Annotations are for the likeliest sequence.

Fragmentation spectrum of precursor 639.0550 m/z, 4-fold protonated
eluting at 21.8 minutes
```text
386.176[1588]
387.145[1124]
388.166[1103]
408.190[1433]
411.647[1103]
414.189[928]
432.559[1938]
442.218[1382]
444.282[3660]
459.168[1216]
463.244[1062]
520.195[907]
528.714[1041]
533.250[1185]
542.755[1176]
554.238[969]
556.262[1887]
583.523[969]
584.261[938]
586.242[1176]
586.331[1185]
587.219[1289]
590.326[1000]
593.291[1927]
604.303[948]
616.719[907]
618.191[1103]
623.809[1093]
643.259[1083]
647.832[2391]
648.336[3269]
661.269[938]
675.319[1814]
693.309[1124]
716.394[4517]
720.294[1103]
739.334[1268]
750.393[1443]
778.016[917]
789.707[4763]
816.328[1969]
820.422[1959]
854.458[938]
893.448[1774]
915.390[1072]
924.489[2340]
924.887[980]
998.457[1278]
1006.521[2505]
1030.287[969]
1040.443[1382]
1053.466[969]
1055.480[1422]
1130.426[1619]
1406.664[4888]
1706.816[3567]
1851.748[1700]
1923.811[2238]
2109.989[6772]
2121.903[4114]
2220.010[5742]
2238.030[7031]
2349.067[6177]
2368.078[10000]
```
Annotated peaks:
ion	m/z
y20	2238.030
y19	2109.989
y21-H2O	2349.067
y20-H2O	2220.010
y13-NH3	1406.664
y21+++	789.707
y7	716.394
y4	444.282
y16	1706.816
y12++ isotope	648.336
y12++	647.832
y9	924.489
y19++	1055.480
y10++	542.755
int C(+57.02)RP	414.189
Ranked matches: {"SVEQSC(+57.02)RPGEEPLC(+57.02)AHSNAPTVK": "90%"}
PTMs: carbamidomethylation on C6 and carbamidomethylation on C14
Elemental formula: C104H169N33O38S2
Precursor mass error: +6.3 ppm
Intensity explained: 44%
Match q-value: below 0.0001
Protein match: DUF2975 domain-containing protein (CCNA_03380, A0A0H3CBG0)
Neutral mass: 2552.191 Da
Residues whose order the peaks leave open: S1-V2, S5-R7, P8-E11, P12-L13, A15-H16, S17-A19, P20-K23

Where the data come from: Organism(s): Caulobacter vibrioides NA1000. Recorded for this sample: strain: NA1000; material: whole cells. Proteins were proteolysed with trypsin. The spectra were recorded on timsTOF Pro.